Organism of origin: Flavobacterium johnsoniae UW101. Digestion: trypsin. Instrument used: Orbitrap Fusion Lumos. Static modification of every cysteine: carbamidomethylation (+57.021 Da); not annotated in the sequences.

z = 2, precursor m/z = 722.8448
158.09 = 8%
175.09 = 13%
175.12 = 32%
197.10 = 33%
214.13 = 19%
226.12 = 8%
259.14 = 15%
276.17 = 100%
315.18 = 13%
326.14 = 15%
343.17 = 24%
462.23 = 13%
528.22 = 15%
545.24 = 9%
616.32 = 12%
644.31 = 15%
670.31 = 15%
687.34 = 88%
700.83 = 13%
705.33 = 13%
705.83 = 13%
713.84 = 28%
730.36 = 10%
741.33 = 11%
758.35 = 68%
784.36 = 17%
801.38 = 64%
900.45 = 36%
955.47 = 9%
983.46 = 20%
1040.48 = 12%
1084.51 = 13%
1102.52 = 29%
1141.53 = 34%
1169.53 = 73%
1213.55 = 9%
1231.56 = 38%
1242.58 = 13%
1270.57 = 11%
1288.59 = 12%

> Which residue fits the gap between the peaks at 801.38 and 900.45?
Delta = 99.07; match: valine (V) (residue mass 99.07).

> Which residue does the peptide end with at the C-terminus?
R, that is, arginine.

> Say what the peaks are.
y2 (276.17), y6 (687.34), b10 (1169.53), b6 (758.35), y7 (801.38), y10 (1231.56), y8 (900.45), a10 (1141.53), b2-NH3 (197.10), y1 (175.12), y9 (1102.52), precursor-H2O 2+ (713.84), b3 (343.17), b8 (983.46), b2 (214.13), y7-NH3 (784.36), y2-NH3 (259.14), b5 (644.31), y6-NH3 (670.31), b4-NH3 (528.22), b3-NH3 (326.14), y4 (462.23), y9-H2O (1084.51), a3 (315.18), a11 (1242.58), b9 (1040.48), a5 (616.32), b6-NH3 (741.33), b11 (1270.57), a6 (730.36), a8 (955.47), y10-H2O (1213.55), b4 (545.24), int(PQ) (226.12), y1-NH3 (158.09)

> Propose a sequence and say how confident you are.
  GREW[Oxidation]VNPQGETR, probability 0.90